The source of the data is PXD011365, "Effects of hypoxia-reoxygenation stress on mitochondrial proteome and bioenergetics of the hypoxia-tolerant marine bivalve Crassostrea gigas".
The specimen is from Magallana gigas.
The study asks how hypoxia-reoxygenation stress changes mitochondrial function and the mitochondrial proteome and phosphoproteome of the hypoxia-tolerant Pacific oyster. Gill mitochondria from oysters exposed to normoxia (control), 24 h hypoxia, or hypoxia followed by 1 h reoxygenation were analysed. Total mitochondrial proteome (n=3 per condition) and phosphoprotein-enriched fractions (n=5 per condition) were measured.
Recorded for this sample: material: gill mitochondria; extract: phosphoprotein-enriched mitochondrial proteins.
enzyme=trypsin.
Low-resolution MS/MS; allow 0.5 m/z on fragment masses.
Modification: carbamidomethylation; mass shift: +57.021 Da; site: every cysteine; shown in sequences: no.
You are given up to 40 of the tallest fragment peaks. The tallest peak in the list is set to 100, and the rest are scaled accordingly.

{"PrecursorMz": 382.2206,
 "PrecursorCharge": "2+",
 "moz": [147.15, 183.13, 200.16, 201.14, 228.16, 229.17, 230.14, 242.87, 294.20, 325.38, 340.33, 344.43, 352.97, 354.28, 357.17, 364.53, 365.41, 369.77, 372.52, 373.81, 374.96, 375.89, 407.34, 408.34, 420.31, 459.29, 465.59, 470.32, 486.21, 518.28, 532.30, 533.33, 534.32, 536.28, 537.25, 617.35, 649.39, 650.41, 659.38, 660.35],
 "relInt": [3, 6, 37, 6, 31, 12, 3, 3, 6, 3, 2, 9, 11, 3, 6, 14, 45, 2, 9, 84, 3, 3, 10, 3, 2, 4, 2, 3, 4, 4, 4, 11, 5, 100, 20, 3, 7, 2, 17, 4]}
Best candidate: AGVELFK (0.95)
Modifications: none; Elemental formula: C36H58N8O10; Precursor error: -1.2 ppm; Matched intensity: 44%; Bonds covered: 4 of 6; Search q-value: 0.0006; From protein: Uncharacterized protein (CGI_10019524, K1Q082); Position in protein: 115-121; Organism: Magallana gigas; Order not fixed by the main ion series: A1-V3
Ion assignments:
147.15 y1
294.20 y2
407.34 y3
536.28 y4
228.16 b3
357.17 b4
470.32 b5
518.28 y4-H2O
200.16 a3
408.34 y3 iso1
537.25 y4 iso1